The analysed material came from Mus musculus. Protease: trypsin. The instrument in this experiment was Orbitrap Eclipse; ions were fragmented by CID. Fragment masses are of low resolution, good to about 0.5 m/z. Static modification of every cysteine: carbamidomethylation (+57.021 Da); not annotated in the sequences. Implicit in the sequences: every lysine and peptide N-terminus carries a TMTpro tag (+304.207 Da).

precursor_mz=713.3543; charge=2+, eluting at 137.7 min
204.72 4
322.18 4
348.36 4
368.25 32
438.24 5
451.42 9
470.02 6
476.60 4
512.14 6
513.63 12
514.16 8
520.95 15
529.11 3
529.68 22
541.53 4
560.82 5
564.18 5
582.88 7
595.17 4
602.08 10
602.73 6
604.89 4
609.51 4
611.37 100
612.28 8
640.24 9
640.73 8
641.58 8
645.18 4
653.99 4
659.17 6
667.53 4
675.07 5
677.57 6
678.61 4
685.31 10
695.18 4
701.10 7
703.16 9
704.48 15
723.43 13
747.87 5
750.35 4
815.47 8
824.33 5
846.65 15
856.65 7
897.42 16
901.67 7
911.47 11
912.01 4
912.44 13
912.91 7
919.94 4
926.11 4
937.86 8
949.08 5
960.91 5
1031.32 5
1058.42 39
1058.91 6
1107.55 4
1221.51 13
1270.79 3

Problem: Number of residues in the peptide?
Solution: The peptide has 9 residues.

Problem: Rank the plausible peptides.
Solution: GDFVTSFYW
Est. probability: 99%

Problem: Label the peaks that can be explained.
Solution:
| m/z | ion |
|---|---|
| 368.25 | y2 |
| 602.08 | y4 |
| 703.16 | y5 |
| 723.43 | b4 |
| 824.33 | b5 |
| 911.47 | b6 |
| 1058.42 | b7 |
| 1221.51 | b8 |
| 685.31 | y5-H2O |
| 704.48 | parent-H2O(2+) |

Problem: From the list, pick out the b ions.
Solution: b4, b5, b6, b7 and b8.